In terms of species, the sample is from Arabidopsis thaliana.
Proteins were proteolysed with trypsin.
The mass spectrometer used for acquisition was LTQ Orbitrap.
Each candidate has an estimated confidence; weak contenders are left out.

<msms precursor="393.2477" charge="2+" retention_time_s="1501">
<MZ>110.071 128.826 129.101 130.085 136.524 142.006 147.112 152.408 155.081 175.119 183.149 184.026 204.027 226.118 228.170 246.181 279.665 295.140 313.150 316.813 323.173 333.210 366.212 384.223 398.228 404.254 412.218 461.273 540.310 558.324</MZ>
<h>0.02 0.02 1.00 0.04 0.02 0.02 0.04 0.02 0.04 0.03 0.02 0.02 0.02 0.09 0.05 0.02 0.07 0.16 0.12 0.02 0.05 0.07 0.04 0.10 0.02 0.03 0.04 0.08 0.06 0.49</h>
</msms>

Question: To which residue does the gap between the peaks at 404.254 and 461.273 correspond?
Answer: gap=57.019; residue=glycine (G); residue mass=57.021

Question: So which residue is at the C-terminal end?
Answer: Lysine (K)

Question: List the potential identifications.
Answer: VKPGASVK
Posterior probability: 99%

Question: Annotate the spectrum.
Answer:
129.101: y1-H2O
130.085: y1-NH3
147.112: y1
226.118: internal PGA
228.170: b2
246.181: y2
279.665: y6^2+
313.150: internal PGAS
333.210: y3
404.254: y4
412.218: internal PGASV
461.273: y5
540.310: b6
558.324: y6

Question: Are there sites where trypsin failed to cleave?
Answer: No.

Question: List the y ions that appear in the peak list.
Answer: y1, y2, y3, y4, y5 and y6.